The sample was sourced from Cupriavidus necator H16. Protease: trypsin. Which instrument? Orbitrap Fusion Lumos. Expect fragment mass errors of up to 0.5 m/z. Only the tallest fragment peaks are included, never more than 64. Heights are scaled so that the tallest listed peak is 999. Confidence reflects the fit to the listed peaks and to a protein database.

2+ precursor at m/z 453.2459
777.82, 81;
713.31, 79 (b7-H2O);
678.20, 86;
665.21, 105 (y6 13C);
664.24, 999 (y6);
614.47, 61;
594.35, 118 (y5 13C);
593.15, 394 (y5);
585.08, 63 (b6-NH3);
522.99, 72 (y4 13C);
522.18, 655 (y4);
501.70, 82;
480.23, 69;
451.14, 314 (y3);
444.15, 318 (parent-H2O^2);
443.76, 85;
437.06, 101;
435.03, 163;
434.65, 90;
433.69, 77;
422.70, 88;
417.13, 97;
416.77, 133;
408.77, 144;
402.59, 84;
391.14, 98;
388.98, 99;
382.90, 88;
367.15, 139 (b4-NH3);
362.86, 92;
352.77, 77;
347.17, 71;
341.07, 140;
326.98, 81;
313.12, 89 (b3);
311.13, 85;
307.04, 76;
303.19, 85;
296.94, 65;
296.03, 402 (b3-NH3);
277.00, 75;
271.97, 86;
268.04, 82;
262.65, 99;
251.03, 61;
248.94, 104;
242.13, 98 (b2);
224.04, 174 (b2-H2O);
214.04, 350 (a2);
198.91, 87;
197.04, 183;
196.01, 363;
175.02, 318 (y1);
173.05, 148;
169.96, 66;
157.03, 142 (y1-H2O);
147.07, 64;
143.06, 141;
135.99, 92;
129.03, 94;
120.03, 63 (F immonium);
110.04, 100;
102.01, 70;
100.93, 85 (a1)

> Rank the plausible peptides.
QLAAAFER
Confidence: confident